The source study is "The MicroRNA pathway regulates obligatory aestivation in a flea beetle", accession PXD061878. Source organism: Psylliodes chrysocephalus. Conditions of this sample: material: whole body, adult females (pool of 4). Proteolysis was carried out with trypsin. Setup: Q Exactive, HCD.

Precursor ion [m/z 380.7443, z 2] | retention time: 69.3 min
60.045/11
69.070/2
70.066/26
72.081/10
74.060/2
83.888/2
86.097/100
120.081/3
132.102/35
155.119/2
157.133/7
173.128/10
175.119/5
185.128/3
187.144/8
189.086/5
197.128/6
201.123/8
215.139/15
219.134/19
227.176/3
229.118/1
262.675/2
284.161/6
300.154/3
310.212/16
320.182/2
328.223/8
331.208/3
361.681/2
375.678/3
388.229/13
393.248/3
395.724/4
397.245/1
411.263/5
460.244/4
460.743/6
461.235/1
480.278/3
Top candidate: LTLLTSI (95%)
Mods: none
Monoisotopic mass: 759.4742 Da
Explained intensity: 65%
Cleavages seen: 5 of 6
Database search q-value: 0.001
Protein: Eukaryotic translation initiation factor 3 subunit F (PSYICH_LOCUS5008, A0A9P0GBX3)
Residues: 272-278
Protein's organism: Psylliodes chrysocephalus
Assignments:
| m/z | ion |
|---|---|
| 60.045 | imm(S) |
| 74.060 | imm(T) |
| 86.097 | imm(L/I) |
| 132.102 | y1 |
| 187.144 | a2 |
| 189.086 | internal TS |
| 197.128 | b2-H2O |
| 201.123 | y2-H2O |
| 215.139 | b2 |
| 219.134 | y2 |
| 227.176 | internal LL |
| 310.212 | b3-H2O |
| 320.182 | y3 |
| 328.223 | b3 |